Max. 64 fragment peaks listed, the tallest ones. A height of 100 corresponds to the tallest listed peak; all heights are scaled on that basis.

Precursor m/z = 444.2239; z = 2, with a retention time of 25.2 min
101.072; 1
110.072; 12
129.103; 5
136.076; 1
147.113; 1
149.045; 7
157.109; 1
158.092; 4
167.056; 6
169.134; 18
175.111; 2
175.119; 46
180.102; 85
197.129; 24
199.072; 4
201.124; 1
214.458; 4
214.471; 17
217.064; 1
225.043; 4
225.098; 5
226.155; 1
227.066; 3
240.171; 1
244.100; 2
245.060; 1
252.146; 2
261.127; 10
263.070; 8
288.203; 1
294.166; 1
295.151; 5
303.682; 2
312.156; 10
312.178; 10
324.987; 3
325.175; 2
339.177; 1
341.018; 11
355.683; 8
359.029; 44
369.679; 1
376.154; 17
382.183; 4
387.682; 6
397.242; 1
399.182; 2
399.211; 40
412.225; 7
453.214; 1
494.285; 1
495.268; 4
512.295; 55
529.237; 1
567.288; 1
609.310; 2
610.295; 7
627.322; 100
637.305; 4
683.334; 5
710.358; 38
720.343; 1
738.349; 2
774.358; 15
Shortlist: {"LM(ox)DLSHR": 0.99}
Mods: oxidation on M2
Calculated mass: 886.4331 Da
Share of listed intensity explained: 64%
Bonds covered: 6 of 6
Order not fixed by the main ion series: none
Ion assignments:
- 175.119: y_1
- 312.178: y_2
- 399.211: y_3
- 512.295: y_4
- 627.322: y_5
- 774.358: y_6
- 387.682: y_6²⁺
- 261.127: b_2
- 376.154: b_3
- 157.109: y_1-H2O
- 158.092: y_1-NH3
- 294.166: y_2-H2O
- 295.151: y_2-NH3
- 382.183: y_3-NH3
- 494.285: y_4-H2O
- 495.268: y_4-NH3
- 609.310: y_5-H2O
- 610.295: y_5-NH3
- 710.358: y_6-CH4SO
- 355.683: y_6-CH4SO²⁺
- 197.129: b_2-CH4SO
- 312.156: b_3-CH4SO
- 412.225: parent-CH4SO²⁺
- 201.124: internal LS
- 225.098: internal SH
- 263.070: internal M(ox)D
- 453.214: internal DLSH
- 110.072: Imm-H

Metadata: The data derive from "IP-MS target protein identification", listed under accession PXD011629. For digestion, trypsin was used. Fragmentation: HCD.